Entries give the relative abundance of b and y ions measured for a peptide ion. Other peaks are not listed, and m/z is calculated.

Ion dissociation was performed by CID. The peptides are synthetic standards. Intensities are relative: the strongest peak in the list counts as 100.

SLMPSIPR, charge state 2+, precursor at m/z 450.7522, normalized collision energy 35
175.12 1 y1
201.12 17 b2
236.65 1 y4(2+)
272.17 4 y2
285.17 13 y5(2+)
332.16 24 b3
350.69 54 y6(2+)
385.26 1 y3
407.24 1 y7(2+)
429.22 1 b4
472.29 2 y4
516.25 1 b5
569.34 100 y5
629.33 3 b6
700.38 18 y6
726.39 1 b7
813.47 1 y7

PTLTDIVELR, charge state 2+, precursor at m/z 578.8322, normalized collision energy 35
175.12 3 y1
199.11 14 b2
288.20 36 y2
312.19 7 b3
315.20 1 y5(2+)
413.24 15 b4
417.25 22 y3
423.24 1 y7(2+)
479.78 3 y8(2+)
516.31 42 y4
528.27 30 b5
530.31 3 y9(2+)
629.40 40 y5
641.35 13 b6
740.42 10 b7
744.43 57 y6
845.47 90 y7
869.46 19 b8
958.56 100 y8
982.55 3 b9
1059.60 24 y9

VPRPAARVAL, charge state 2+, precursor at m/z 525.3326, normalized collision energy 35
197.13 2 b2
203.14 4 y2
261.16 1 b5(2+)
265.18 1 y5(2+)
296.68 1 b6(2+)
302.21 1 y3
349.22 4 y7(2+)
353.23 18 b3
374.73 39 b7(2+)
424.27 8 b8(2+)
427.27 18 y8(2+)
450.28 4 b4
458.31 4 y4
459.79 22 b9(2+)
475.80 16 y9(2+)
521.32 1 b5
529.35 1 y5
592.36 4 b6
600.38 2 y6
697.44 100 y7
748.46 1 b7
847.53 1 b8
853.54 1 y8
918.56 1 b9
950.59 1 y9

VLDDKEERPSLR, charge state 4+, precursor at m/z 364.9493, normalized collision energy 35
175.12 1 y1
213.16 6 b2
236.65 1 y4(2+)
253.15 1 y6(3+)
286.16 1 b5(2+)
288.20 1 y2
296.16 1 y7(3+)
314.70 1 y5(2+)
328.19 7 b3
329.17 2 b8(3+)
338.86 5 y8(3+)
350.68 1 b6(2+)
375.24 1 y3
377.20 36 y9(3+)
379.22 5 y6(2+)
390.53 1 b10(3+)
415.55 100 y10(3+)
428.23 1 b11(3+)
443.74 5 y7(2+)
453.24 100 y11(3+)
472.29 1 y4
493.25 1 b8(2+)
507.79 1 y8(2+)
565.30 1 y9(2+)
571.31 1 b5
585.29 1 b10(2+)
628.39 1 y5